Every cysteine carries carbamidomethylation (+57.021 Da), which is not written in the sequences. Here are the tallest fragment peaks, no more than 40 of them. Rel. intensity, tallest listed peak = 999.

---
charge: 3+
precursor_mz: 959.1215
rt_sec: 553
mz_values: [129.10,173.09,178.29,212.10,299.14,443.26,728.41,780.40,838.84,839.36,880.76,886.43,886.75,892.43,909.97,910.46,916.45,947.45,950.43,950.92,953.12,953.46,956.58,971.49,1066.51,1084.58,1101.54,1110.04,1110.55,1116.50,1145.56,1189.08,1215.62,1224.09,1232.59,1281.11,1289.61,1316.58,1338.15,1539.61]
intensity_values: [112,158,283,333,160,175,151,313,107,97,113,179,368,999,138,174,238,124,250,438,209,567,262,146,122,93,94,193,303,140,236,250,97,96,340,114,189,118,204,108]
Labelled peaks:
443.26 → y4
728.41 → y6 +RE
971.49 → y8 +QD
1084.58 → y9 +I
780.40 → y14++
1110.04 → y20++
1145.56 → y21++ +A
1189.08 → y22++ +S
1232.59 → y23++ +S
1289.61 → y24++ +N
1338.15 → y25++ +P
892.43 → y25+++
1316.58 → b13
129.10 → y1-H2O
1101.54 → y20-NH3++
1224.09 → y23-NH3++
1281.11 → y24-NH3++
173.09 → a2
953.12 → p-H2O+++
953.46 → p-NH3+++
212.10 → PN internal
299.14 → PNS internal
1110.55 → y20++ iso1
Peptide call: EAPNSSASATERDGPPSHIQDREPQAK (confidence 90%)
Elemental formula: C117H187N39O46
Calculated mass: 2874.3492 Da
Precursor mass error: -2.3 ppm
Share of listed intensity explained: 63%
Bonds covered: 11 of 26
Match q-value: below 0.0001
Taxon: Mus musculus
Measured neutral mass: 2874.343 Da
Stretches of unproven order: E1-A2, S8-D13, G14-H18, Q20-D21, R22-E23, P24-K27

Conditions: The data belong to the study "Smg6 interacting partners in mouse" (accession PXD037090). organism=Mus musculus. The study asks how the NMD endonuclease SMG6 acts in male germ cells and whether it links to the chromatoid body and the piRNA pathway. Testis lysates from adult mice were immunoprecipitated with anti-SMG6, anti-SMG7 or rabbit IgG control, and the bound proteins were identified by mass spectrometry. Sample conditions: material: chromatoid body from testis; genotype: control (Smg6 floxed, Ngn3-Cre negative); extract: DDX4 immunoprecipitation (chromatoid body isolation). Proteins were cut into peptides with trypsin. These are HCD spectra acquired on LTQ Orbitrap Elite.